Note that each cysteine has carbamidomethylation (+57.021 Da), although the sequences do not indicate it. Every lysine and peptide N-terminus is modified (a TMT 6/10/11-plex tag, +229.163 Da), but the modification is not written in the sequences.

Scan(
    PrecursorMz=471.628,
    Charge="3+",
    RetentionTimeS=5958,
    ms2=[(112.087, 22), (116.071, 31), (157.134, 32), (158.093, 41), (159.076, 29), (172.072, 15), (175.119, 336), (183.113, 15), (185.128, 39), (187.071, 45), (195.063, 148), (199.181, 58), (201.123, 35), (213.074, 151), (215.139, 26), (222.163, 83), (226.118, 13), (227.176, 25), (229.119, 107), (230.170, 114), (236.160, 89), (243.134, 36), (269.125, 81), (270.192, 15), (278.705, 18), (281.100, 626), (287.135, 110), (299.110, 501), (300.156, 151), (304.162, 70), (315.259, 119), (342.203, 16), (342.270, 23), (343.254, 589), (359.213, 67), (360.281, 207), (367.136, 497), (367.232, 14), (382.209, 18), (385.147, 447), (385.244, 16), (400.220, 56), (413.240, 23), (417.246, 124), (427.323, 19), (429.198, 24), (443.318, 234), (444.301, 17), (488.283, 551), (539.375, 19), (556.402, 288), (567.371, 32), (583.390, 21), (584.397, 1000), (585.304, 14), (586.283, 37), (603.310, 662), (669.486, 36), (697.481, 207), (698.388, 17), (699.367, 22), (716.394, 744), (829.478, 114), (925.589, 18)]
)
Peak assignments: 112.087 (R-NH3 immonium), 157.134 (int AL-CO), 158.093 (y1-NH3), 159.076 (int DA-CO), 175.119 (y1), 185.128 (int AL), 187.071 (int DA), 199.181 (int II-CO), 201.123 (int LD-CO), 215.139 (int LE-CO), 227.176 (int II), 229.119 (int LD), 230.170 (intact tag), 243.134 (int LE), 287.135 (y2-NH3), 300.156 (int LDA), 304.162 (y2), 315.259 (a1), 342.203 (int ILD), 343.254 (b1), 400.220 (y3-NH3), 413.240 (int ILDA), 417.246 (y3), 429.198 (int DALE), 443.318 (a2), 488.283 (y4), 556.402 (a3), 567.371 (b3-NH3), 584.397 (b3), 585.304 (y5-H2O), 586.283 (y5-NH3), 603.310 (y5), 669.486 (a4), 697.481 (b4), 698.388 (y6-H2O), 699.367 (y6-NH3), 716.394 (y6), 829.478 (y7), 925.589 (b6)
Candidate sequences:
- LQIILDALER - almost certain
PTMs: only the fixed ones | Elemental formula: C61[13C]4H114N15[15N]O18 | Calculated mass: 1411.8602 Da | Matched intensity: 66% | Backbone bonds with an ion: 8 of 9 | Taxon: Synechococcus elongatus

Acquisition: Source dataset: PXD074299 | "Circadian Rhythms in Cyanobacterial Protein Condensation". Species sampled: Synechococcus elongatus PCC 7942 = FACHB-805. Pellet and supernatant proteins chloroform-methanol extracted, trypsin digested, TMT labelled and fractionated; nano C18 Reprosil column, 180 min ACN gradient, Orbitrap Fusion Lumos DDA top20 HCD. Experimental condition: strain: PCC 7942; time: dawn; extract: soluble supernatant fraction. Digestion of the proteins employed trypsin. How were the spectra acquired? On Orbitrap Fusion Lumos, using HCD.